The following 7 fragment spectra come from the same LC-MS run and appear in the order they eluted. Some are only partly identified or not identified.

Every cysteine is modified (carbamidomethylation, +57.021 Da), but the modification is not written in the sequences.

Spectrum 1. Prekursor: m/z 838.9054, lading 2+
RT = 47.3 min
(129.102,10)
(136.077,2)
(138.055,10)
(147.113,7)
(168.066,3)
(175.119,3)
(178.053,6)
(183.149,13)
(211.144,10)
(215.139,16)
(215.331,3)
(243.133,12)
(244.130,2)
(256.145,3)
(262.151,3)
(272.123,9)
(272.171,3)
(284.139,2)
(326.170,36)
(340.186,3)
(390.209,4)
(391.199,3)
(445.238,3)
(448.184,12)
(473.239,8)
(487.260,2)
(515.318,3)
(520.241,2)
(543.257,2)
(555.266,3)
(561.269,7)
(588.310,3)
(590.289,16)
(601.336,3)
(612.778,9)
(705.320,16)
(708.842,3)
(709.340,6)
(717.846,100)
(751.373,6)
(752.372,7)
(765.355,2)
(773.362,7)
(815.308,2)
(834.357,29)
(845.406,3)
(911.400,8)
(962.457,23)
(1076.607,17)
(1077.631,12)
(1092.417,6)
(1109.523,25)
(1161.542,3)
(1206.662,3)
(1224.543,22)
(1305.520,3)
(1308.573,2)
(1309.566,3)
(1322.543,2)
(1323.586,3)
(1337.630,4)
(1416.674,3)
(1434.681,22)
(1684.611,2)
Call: LQ[Deamidated]PLDFKEN[Deamidated]AEQSR [90%]; else LQ[Deamidated]PLDFKENAEQ[Deamidated]SR [5%]
Backbone bonds with an ion: 11 of 13
Annotated peaks for the leading candidate:
(129.102,10) <?>
(136.077,2) <?>
(138.055,10) <?>
(147.113,7) <?>
(168.066,3) <?>
(175.119,3) <y1>
(178.053,6) <?>
(183.149,13) <internal PL-CO>
(211.144,10) <internal PL>
(215.139,16) <a2>
(215.331,3) <?>
(243.133,12) <b2>
(244.130,2) <?>
(256.145,3) <?>
(262.151,3) <y2>
(272.123,9) <?>
(272.171,3) <?>
(284.139,2) <?>
(326.170,36) <internal PLD>
(340.186,3) <b3>
(390.209,4) <y3>
(391.199,3) <internal DFK>
(445.238,3) <?>
(448.184,12) <?>
(473.239,8) <internal PLDF>
(487.260,2) <?>
(515.318,3) <?>
(520.241,2) <internal DFKE>
(543.257,2) <?>
(555.266,3) <y9^2>
(561.269,7) <?>
(588.310,3) <?>
(590.289,16) <y5>
(601.336,3) <internal PLDFK>
(612.778,9) <y10^2>
(705.320,16) <y6>
(708.842,3) <y12-H2O^2>
(709.340,6) <y12-NH3^2>
(717.846,100) <y12^2>
(751.373,6) <?>
(752.372,7) <?>
(765.355,2) <?>
(773.362,7) <y13-H2O^2>
(815.308,2) <?>
(834.357,29) <y7>
(845.406,3) <?>
(911.400,8) <?>
(962.457,23) <y8>
(1076.607,17) <?>
(1077.631,12) <?>
(1092.417,6) <?>
(1109.523,25) <y9>
(1161.542,3) <?>
(1206.662,3) <?>
(1224.543,22) <y10>
(1305.520,3) <?>
(1308.573,2) <?>
(1309.566,3) <?>
(1322.543,2) <?>
(1323.586,3) <?>
(1337.630,4) <y11>
(1416.674,3) <y12-H2O>
(1434.681,22) <y12>
(1684.611,2) <?>

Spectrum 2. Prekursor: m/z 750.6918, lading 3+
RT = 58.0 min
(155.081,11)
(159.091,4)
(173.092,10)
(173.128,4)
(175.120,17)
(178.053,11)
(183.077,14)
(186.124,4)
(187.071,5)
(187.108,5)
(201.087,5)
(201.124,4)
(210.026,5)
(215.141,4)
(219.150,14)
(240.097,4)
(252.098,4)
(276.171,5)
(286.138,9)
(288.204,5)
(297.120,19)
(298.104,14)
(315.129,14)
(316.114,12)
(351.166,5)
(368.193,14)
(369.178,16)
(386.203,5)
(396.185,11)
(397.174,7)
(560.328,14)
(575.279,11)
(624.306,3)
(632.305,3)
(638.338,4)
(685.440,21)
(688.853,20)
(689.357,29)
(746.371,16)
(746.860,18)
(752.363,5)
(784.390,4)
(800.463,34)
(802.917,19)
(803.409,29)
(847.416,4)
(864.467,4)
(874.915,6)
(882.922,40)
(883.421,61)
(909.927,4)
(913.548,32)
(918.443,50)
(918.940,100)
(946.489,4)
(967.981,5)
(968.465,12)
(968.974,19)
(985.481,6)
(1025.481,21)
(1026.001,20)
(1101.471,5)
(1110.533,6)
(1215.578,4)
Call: EAN[Deamidated]VACLDLGFQQGADTQRR [30%]
Annotated peaks:
(155.081,11) <?>
(159.091,4) <?>
(173.092,10) <a2>
(173.128,4) <?>
(175.120,17) <y1>
(178.053,11) <?>
(183.077,14) <b2-H2O>
(186.124,4) <?>
(187.071,5) <?>
(187.108,5) <?>
(201.087,5) <b2>
(201.124,4) <?>
(210.026,5) <?>
(215.141,4) <?>
(219.150,14) <?>
(240.097,4) <?>
(252.098,4) <?>
(276.171,5) <?>
(286.138,9) <internal AN[Deamidated]V>
(288.204,5) <?>
(297.120,19) <?>
(298.104,14) <b3-H2O>
(315.129,14) <?>
(316.114,12) <b3>
(351.166,5) <?>
(368.193,14) <?>
(369.178,16) <?>
(386.203,5) <?>
(396.185,11) <?>
(397.174,7) <b4-H2O>
(560.328,14) <y4>
(575.279,11) <?>
(624.306,3) <?>
(632.305,3) <y11^2>
(638.338,4) <?>
(685.440,21) <?>
(688.853,20) <y12^2>
(689.357,29) <y12^2 isotope>
(746.371,16) <y13^2>
(746.860,18) <?>
(752.363,5) <?>
(784.390,4) <?>
(800.463,34) <?>
(802.917,19) <y14^2>
(803.409,29) <y7>
(847.416,4) <?>
(864.467,4) <?>
(874.915,6) <?>
(882.922,40) <y15^2>
(883.421,61) <y15^2 isotope>
(909.927,4) <y16-NH3^2>
(913.548,32) <?>
(918.443,50) <y16^2>
(918.940,100) <y16^2 isotope>
(946.489,4) <?>
(967.981,5) <y17^2>
(968.465,12) <?>
(968.974,19) <?>
(985.481,6) <?>
(1025.481,21) <y18^2>
(1026.001,20) <?>
(1101.471,5) <?>
(1110.533,6) <?>
(1215.578,4) <?>

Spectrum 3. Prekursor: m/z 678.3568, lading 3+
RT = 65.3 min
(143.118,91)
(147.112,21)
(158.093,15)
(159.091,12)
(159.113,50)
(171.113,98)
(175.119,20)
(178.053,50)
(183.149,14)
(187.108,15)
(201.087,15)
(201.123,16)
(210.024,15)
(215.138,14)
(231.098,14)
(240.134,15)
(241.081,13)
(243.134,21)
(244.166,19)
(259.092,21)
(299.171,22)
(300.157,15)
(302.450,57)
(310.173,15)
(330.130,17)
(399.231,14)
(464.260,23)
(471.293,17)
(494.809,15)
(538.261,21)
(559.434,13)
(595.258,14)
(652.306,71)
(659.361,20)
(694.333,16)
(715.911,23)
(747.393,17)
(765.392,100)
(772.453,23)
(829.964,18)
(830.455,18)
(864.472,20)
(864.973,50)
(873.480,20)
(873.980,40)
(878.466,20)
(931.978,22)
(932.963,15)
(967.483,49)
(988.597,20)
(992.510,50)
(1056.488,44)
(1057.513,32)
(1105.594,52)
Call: VAQ[Deamidated]ELEEKLNILNNNYK [90%]
Backbone bonds with an ion: 11 of 16
Annotated peaks:
(143.118,91) <a2>
(147.112,21) <y1>
(158.093,15) <?>
(159.091,12) <?>
(159.113,50) <?>
(171.113,98) <b2>
(175.119,20) <?>
(178.053,50) <?>
(183.149,14) <?>
(187.108,15) <?>
(201.087,15) <internal AQ[Deamidated]>
(201.123,16) <?>
(210.024,15) <?>
(215.138,14) <internal EL-CO>
(231.098,14) <internal Q[Deamidated]E-CO>
(240.134,15) <?>
(241.081,13) <internal Q[Deamidated]E-H2O>
(243.134,21) <internal EL>
(244.166,19) <?>
(259.092,21) <internal Q[Deamidated]E>
(299.171,22) <?>
(300.157,15) <b3>
(302.450,57) <?>
(310.173,15) <y2>
(330.130,17) <internal AQ[Deamidated]E>
(399.231,14) <?>
(464.260,23) <?>
(471.293,17) <?>
(494.809,15) <?>
(538.261,21) <y4>
(559.434,13) <?>
(595.258,14) <?>
(652.306,71) <y5>
(659.361,20) <?>
(694.333,16) <?>
(715.911,23) <?>
(747.393,17) <?>
(765.392,100) <y6>
(772.453,23) <?>
(829.964,18) <?>
(830.455,18) <?>
(864.472,20) <?>
(864.973,50) <?>
(873.480,20) <?>
(873.980,40) <?>
(878.466,20) <y7>
(931.978,22) <y15^2>
(932.963,15) <?>
(967.483,49) <y16^2>
(988.597,20) <?>
(992.510,50) <y8>
(1056.488,44) <?>
(1057.513,32) <?>
(1105.594,52) <y9>

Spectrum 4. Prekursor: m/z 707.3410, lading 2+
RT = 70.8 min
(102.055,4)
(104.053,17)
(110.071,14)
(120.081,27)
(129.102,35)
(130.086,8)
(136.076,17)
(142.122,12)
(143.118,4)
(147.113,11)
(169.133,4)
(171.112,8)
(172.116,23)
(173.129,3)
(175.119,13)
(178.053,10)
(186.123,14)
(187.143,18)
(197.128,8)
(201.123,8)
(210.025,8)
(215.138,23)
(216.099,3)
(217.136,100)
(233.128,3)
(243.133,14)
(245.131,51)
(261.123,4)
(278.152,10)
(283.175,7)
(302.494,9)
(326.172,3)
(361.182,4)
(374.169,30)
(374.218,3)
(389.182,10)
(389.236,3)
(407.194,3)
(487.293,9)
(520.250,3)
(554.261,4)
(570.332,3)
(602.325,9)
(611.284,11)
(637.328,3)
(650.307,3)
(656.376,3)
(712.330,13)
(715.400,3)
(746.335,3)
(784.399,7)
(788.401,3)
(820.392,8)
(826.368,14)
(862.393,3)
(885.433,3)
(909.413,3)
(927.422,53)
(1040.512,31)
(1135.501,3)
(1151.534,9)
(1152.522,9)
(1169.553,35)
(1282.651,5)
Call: MLQ[Deamidated]ITNTGFEMK [99%]
Backbone bonds with an ion: 10 of 11
Annotated peaks:
(102.055,4) <E immonium>
(104.053,17) <M immonium>
(110.071,14) <?>
(120.081,27) <F immonium>
(129.102,35) <y1-H2O>
(130.086,8) <y1-NH3>
(136.076,17) <?>
(142.122,12) <?>
(143.118,4) <?>
(147.113,11) <y1>
(169.133,4) <?>
(171.112,8) <?>
(172.116,23) <?>
(173.129,3) <?>
(175.119,13) <?>
(178.053,10) <?>
(186.123,14) <?>
(187.143,18) <internal IT-CO>
(197.128,8) <internal IT-H2O>
(201.123,8) <?>
(210.025,8) <?>
(215.138,23) <internal IT>
(216.099,3) <internal TN>
(217.136,100) <a2>
(233.128,3) <?>
(243.133,14) <internal LQ[Deamidated]>
(245.131,51) <b2>
(261.123,4) <y2-NH3>
(278.152,10) <y2>
(283.175,7) <?>
(302.494,9) <?>
(326.172,3) <?>
(361.182,4) <?>
(374.169,30) <b3>
(374.218,3) <?>
(389.182,10) <y3-H2O>
(389.236,3) <?>
(407.194,3) <y3>
(487.293,9) <?>
(520.250,3) <?>
(554.261,4) <y4>
(570.332,3) <?>
(602.325,9) <?>
(611.284,11) <y5>
(637.328,3) <?>
(650.307,3) <?>
(656.376,3) <?>
(712.330,13) <y6>
(715.400,3) <?>
(746.335,3) <?>
(784.399,7) <?>
(788.401,3) <?>
(820.392,8) <?>
(826.368,14) <y7>
(862.393,3) <?>
(885.433,3) <?>
(909.413,3) <y8-H2O>
(927.422,53) <y8>
(1040.512,31) <y9>
(1135.501,3) <?>
(1151.534,9) <y10-H2O>
(1152.522,9) <y10-NH3>
(1169.553,35) <y10>
(1282.651,5) <?>

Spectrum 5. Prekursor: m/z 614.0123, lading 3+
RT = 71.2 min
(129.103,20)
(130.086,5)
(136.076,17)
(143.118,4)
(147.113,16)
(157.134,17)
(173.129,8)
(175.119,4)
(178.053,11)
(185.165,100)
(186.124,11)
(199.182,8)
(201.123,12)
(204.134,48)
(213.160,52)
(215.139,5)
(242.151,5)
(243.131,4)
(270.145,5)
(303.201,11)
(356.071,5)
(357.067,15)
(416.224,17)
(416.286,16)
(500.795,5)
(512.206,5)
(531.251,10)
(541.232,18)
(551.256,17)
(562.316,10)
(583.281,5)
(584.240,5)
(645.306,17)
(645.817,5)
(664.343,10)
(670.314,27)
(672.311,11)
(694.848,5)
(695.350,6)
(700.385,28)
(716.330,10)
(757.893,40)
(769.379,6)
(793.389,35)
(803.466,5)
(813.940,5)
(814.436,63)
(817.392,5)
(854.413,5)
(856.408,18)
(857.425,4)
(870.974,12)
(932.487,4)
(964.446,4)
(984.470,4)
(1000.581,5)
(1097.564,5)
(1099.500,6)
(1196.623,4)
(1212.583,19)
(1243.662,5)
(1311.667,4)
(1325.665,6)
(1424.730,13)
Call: AGLSHM[Oxidation]LIQRVHYAVK isolated at M+1 [30%]
Annotated peaks:
(129.103,20) <y1-H2O>
(130.086,5) <y1-NH3>
(136.076,17) <Y immonium>
(143.118,4) <?>
(147.113,16) <y1>
(157.134,17) <?>
(173.129,8) <?>
(175.119,4) <?>
(178.053,11) <?>
(185.165,100) <?>
(186.124,11) <?>
(199.182,8) <?>
(201.123,12) <?>
(204.134,48) <?>
(213.160,52) <?>
(215.139,5) <?>
(242.151,5) <b3>
(243.131,4) <?>
(270.145,5) <?>
(303.201,11) <?>
(356.071,5) <?>
(357.067,15) <?>
(416.224,17) <?>
(416.286,16) <?>
(500.795,5) <y8^2>
(512.206,5) <?>
(531.251,10) <?>
(541.232,18) <?>
(551.256,17) <?>
(562.316,10) <b10^2>
(583.281,5) <?>
(584.240,5) <?>
(645.306,17) <?>
(645.817,5) <?>
(664.343,10) <?>
(670.314,27) <?>
(672.311,11) <?>
(694.848,5) <?>
(695.350,6) <?>
(700.385,28) <?>
(716.330,10) <?>
(757.893,40) <?>
(769.379,6) <?>
(793.389,35) <?>
(803.466,5) <?>
(813.940,5) <?>
(814.436,63) <?>
(817.392,5) <?>
(854.413,5) <?>
(856.408,18) <?>
(857.425,4) <?>
(870.974,12) <?>
(932.487,4) <?>
(964.446,4) <?>
(984.470,4) <?>
(1000.581,5) <y8>
(1097.564,5) <?>
(1099.500,6) <?>
(1196.623,4) <?>
(1212.583,19) <?>
(1243.662,5) <?>
(1311.667,4) <?>
(1325.665,6) <?>
(1424.730,13) <?>

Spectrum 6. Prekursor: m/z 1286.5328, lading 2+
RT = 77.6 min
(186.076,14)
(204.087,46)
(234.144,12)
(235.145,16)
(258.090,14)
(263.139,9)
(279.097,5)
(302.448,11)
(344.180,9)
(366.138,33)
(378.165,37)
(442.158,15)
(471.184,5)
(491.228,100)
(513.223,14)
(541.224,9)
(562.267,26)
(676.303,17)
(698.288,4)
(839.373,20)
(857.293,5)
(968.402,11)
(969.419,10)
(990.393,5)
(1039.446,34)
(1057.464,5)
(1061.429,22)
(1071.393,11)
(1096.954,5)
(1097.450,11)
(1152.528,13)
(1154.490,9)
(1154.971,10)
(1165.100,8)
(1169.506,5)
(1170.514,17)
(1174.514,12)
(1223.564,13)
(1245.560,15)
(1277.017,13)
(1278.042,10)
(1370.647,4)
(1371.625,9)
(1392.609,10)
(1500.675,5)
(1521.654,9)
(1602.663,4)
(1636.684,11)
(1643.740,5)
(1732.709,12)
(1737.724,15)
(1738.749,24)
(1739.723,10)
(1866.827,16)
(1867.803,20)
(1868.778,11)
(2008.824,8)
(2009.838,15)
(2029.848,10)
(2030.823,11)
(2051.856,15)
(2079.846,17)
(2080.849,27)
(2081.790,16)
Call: VYDYYETDEFAIAEYNAPCSK + an aluminium ion in place of three protons (+23.958 Da) (site open) [90%]
Annotated peaks:
(186.076,14) <?>
(204.087,46) <?>
(234.144,12) <y2>
(235.145,16) <a2>
(258.090,14) <?>
(263.139,9) <b2>
(279.097,5) <?>
(302.448,11) <?>
(344.180,9) <?>
(366.138,33) <?>
(378.165,37) <b3>
(442.158,15) <internal YDY>
(471.184,5) <?>
(491.228,100) <y4>
(513.223,14) <?>
(541.224,9) <b4>
(562.267,26) <y5>
(676.303,17) <y6>
(698.288,4) <?>
(839.373,20) <y7>
(857.293,5) <?>
(968.402,11) <y8>
(969.419,10) <?>
(990.393,5) <?>
(1039.446,34) <y9>
(1057.464,5) <?>
(1061.429,22) <?>
(1071.393,11) <?>
(1096.954,5) <?>
(1097.450,11) <?>
(1152.528,13) <y10>
(1154.490,9) <?>
(1154.971,10) <?>
(1165.100,8) <?>
(1169.506,5) <?>
(1170.514,17) <?>
(1174.514,12) <?>
(1223.564,13) <y11>
(1245.560,15) <?>
(1277.017,13) <?>
(1278.042,10) <?>
(1370.647,4) <y12>
(1371.625,9) <?>
(1392.609,10) <?>
(1500.675,5) <?>
(1521.654,9) <?>
(1602.663,4) <?>
(1636.684,11) <?>
(1643.740,5) <?>
(1732.709,12) <?>
(1737.724,15) <?>
(1738.749,24) <?>
(1739.723,10) <y15>
(1866.827,16) <?>
(1867.803,20) <?>
(1868.778,11) <y16>
(2008.824,8) <?>
(2009.838,15) <?>
(2029.848,10) <?>
(2030.823,11) <?>
(2051.856,15) <?>
(2079.846,17) <?>
(2080.849,27) <?>
(2081.790,16) <b17>

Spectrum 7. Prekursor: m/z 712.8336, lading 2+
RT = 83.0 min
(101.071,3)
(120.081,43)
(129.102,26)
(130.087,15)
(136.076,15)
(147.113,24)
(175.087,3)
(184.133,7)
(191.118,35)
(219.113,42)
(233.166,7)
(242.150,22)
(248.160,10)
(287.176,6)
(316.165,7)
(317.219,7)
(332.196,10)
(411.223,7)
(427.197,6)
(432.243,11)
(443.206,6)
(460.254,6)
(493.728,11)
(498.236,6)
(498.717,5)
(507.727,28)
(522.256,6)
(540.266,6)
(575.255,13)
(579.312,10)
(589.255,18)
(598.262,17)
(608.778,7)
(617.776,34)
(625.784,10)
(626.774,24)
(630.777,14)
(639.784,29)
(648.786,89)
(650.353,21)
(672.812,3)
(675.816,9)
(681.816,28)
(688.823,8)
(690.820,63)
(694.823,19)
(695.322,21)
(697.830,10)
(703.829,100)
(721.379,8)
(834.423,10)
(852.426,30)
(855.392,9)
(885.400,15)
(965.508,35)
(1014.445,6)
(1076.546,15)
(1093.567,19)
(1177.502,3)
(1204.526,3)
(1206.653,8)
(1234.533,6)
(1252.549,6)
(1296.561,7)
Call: VSFLSALEEYTK plus a calcium ion in place of two protons (+37.947 Da), site not determined [40%]
Annotated peaks:
(101.071,3) <?>
(120.081,43) <F immonium>
(129.102,26) <y1-H2O>
(130.087,15) <y1-NH3>
(136.076,15) <Y immonium>
(147.113,24) <y1>
(175.087,3) <?>
(184.133,7) <?>
(191.118,35) <?>
(219.113,42) <?>
(233.166,7) <?>
(242.150,22) <?>
(248.160,10) <y2>
(287.176,6) <?>
(316.165,7) <b3-H2O>
(317.219,7) <?>
(332.196,10) <?>
(411.223,7) <y3>
(427.197,6) <?>
(432.243,11) <?>
(443.206,6) <?>
(460.254,6) <?>
(493.728,11) <?>
(498.236,6) <?>
(498.717,5) <?>
(507.727,28) <?>
(522.256,6) <y4-H2O>
(540.266,6) <y4>
(575.255,13) <?>
(579.312,10) <?>
(589.255,18) <?>
(598.262,17) <?>
(608.778,7) <?>
(617.776,34) <?>
(625.784,10) <?>
(626.774,24) <?>
(630.777,14) <?>
(639.784,29) <?>
(648.786,89) <?>
(650.353,21) <?>
(672.812,3) <?>
(675.816,9) <?>
(681.816,28) <?>
(688.823,8) <?>
(690.820,63) <?>
(694.823,19) <?>
(695.322,21) <?>
(697.830,10) <?>
(703.829,100) <prec-H2O^2>
(721.379,8) <?>
(834.423,10) <?>
(852.426,30) <?>
(855.392,9) <?>
(885.400,15) <b8>
(965.508,35) <?>
(1014.445,6) <b9>
(1076.546,15) <?>
(1093.567,19) <?>
(1177.502,3) <b10>
(1204.526,3) <?>
(1206.653,8) <?>
(1234.533,6) <?>
(1252.549,6) <?>
(1296.561,7) <?>

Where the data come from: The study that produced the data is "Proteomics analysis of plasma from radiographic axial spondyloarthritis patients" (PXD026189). organism=Homo sapiens. Conditions of this sample: material: depleted plasma; treatment: adalimumab; clinical group: axial spondyloarthritis, responder. Proteins were digested with trypsin. Instrument: Q Exactive HF.